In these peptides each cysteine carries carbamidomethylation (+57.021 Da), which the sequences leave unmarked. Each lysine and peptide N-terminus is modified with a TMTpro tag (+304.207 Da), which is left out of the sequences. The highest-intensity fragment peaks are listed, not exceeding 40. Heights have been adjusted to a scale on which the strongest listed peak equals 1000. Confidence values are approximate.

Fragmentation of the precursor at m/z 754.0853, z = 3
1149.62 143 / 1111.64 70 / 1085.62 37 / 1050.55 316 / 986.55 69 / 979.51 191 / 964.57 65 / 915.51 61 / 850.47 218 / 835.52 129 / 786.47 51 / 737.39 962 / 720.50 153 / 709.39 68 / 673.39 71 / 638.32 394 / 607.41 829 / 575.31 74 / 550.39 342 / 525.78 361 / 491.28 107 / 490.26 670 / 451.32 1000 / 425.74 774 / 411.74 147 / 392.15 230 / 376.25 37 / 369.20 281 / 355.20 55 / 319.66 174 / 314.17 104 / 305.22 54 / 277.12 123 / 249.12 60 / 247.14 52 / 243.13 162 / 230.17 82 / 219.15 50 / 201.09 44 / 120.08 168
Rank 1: ADM[Oxidation]VIEAVFEDLGVK 99%
Modified residues: oxidation on M3 | Formula: C89[13C]14H168N18[15N]4O31S | Precursor mass error: +1.0 ppm | Share of listed intensity explained: 71% | Cleavages seen: 14 of 14 | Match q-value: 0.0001 | From protein: Trifunctional enzyme subunit alpha, mitochondrial (Hadha, Q8BMS1) | Location: 441-455 | Taxon: Mus musculus | Observed mass: 2259.234 Da | Order not shown by the fragments: none
Fragment ions:
451.32 → y1 +K
550.39 → y2 +V
607.41 → y3 +G
720.50 → y4 +L
835.52 → y5 +D
964.57 → y6 +E
1111.64 → y7 +F
376.25 → b1 +A
491.28 → b2 +D
638.32 → b3 +M[Oxidation]
737.39 → b4 +V
850.47 → b5 +I
979.51 → b6 +E
1050.55 → b7 +A
1149.62 → b8 +V
673.39 → b4-CH4SO
786.47 → b5-CH4SO
915.51 → b6-CH4SO
986.55 → b7-CH4SO
1085.62 → b8-CH4SO
709.39 → a4
201.09 → internal EA
219.15 → internal VF-CO
243.13 → internal IE
247.14 → internal VF
249.12 → internal FE-CO
277.12 → internal FE
314.17 → internal IEA
392.15 → internal FED
120.08 → imm. F
305.22 → tag ion

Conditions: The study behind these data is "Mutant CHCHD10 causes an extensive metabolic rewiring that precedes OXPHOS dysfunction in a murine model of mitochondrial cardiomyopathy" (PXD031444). Organism: Mus musculus. Conditions of this sample: material: heart. Proteolytic enzyme: trypsin. The measurements used Orbitrap Fusion Lumos as the mass spectrometer and HCD for fragmentation.